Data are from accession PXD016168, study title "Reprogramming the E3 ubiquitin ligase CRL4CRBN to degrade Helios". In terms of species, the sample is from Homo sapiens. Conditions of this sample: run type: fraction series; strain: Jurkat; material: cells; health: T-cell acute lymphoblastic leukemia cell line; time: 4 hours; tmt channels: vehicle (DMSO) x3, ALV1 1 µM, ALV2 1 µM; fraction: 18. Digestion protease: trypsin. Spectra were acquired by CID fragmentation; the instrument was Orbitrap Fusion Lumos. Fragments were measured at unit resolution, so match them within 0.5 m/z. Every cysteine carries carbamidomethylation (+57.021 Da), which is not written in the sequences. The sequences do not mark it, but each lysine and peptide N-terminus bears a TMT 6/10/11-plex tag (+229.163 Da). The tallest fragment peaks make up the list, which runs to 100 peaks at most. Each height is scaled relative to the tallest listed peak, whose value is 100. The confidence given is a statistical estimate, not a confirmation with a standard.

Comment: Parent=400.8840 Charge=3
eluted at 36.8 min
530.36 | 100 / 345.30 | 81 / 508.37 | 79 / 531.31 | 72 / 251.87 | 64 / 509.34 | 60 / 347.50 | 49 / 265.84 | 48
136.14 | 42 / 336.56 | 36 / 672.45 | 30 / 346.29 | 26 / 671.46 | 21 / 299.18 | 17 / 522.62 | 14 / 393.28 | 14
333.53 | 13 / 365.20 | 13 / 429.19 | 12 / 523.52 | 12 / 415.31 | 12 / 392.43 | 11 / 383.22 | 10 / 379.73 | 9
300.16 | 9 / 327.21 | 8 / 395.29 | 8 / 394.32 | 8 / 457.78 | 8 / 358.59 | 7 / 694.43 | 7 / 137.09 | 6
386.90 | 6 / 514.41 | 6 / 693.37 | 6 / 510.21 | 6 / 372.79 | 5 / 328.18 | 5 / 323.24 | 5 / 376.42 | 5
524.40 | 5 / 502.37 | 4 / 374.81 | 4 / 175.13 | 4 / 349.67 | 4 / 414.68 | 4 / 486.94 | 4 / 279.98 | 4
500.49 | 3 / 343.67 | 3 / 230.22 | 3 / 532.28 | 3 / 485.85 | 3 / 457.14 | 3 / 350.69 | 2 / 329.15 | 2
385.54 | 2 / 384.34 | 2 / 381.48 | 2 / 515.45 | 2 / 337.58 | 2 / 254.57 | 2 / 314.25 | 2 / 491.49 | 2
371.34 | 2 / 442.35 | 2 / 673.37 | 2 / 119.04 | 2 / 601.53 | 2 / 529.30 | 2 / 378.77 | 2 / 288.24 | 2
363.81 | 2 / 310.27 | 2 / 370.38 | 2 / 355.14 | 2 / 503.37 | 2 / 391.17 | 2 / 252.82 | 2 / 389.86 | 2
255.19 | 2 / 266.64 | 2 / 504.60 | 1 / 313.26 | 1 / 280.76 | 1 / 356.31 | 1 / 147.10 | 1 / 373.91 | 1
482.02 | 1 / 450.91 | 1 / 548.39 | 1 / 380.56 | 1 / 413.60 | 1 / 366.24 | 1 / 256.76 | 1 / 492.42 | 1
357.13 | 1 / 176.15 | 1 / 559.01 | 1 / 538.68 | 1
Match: YHYYGIR
Conf.: low, 50%
Other candidates: YHYYGLR, low, 50%
Mass alone cannot separate the I and L versions.
Precursor neutral mass: 1199.630 Da
Labelled peaks (first sequence): 136.14 -> imm. Y, 175.13 -> y1, 265.84 -> b2^2+, 327.21 -> y3-18 or y5-18^2+, 336.56 -> y5^2+, 345.30 -> y3, 347.50 -> b3^2+, 365.20 -> a1, 393.28 -> b1, 395.29 -> p-18^3+, 429.19 -> b4^2+, 502.37 -> a2, 508.37 -> y4, 530.36 -> b2, 671.46 -> y5, 693.37 -> b3